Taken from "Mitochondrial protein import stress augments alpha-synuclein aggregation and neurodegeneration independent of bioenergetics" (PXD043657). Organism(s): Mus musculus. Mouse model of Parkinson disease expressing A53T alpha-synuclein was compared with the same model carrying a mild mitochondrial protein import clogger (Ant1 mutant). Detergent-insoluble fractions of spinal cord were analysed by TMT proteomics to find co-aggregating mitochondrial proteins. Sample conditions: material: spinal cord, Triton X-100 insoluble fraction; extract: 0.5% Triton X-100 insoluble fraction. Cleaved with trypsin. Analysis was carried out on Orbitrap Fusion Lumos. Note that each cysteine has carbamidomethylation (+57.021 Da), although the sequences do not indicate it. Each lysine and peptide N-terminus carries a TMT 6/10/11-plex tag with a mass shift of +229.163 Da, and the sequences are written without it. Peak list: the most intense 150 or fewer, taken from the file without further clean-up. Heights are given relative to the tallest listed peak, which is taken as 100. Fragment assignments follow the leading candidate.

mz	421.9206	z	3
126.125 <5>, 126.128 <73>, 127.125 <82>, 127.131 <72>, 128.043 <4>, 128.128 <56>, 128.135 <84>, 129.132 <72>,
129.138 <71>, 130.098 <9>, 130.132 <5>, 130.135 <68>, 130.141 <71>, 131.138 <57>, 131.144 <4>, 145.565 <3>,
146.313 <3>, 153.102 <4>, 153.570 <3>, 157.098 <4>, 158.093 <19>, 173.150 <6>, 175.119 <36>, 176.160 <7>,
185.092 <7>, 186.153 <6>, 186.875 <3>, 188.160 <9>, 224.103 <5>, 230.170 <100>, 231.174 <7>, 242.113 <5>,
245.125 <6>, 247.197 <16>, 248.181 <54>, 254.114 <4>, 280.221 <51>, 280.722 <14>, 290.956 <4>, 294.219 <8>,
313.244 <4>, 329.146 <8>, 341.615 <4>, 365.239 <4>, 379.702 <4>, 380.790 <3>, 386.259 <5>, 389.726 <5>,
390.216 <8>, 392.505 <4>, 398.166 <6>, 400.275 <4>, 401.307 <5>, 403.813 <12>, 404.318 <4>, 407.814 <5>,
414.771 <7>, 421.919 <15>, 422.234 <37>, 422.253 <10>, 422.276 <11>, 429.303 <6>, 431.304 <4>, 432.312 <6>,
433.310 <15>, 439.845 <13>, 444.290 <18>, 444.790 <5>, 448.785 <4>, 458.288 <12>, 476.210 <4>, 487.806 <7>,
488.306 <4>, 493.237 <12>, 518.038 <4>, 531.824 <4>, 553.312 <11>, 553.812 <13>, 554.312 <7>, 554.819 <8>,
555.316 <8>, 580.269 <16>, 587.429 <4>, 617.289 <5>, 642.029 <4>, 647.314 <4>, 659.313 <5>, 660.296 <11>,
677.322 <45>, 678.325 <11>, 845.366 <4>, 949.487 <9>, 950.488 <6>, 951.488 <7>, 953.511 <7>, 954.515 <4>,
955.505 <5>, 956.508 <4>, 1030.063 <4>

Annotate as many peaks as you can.
175.119: y1 +R, 493.237: y5, 580.269: y6 +S, 677.322: y7 +P, 587.429: b1 +K, 294.219: b1^2, 386.259: b3^2 +PS, 414.771: b4^2 +G, 458.288: b5^2 +S, 158.093: y1-NH3, 245.125: y2-NH3, 476.210: y5-NH3, 659.313: y7-H2O, 660.296: y7-NH3, 421.919: prec^3, 224.103: int PSG-H2O, 242.113: int PSG, 329.146: int PSGS, 230.170: cleaved tag, 126.125: reporter, 126.128: reporter, 127.125: reporter, 127.131: reporter, 128.128: reporter, 128.135: reporter, 129.132: reporter, 129.138: reporter, 130.132: reporter, 130.135: reporter, 130.141: reporter, 131.138: reporter, 131.144: reporter, 231.174: cleaved tag M+1, 422.253: prec^3 M+1, 678.325: y7 M+1

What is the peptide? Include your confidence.
KPSGSSSR [secure]

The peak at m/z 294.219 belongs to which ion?
At m/z 294.219: b1^2, corresponding to the first residue (K), charge 2+.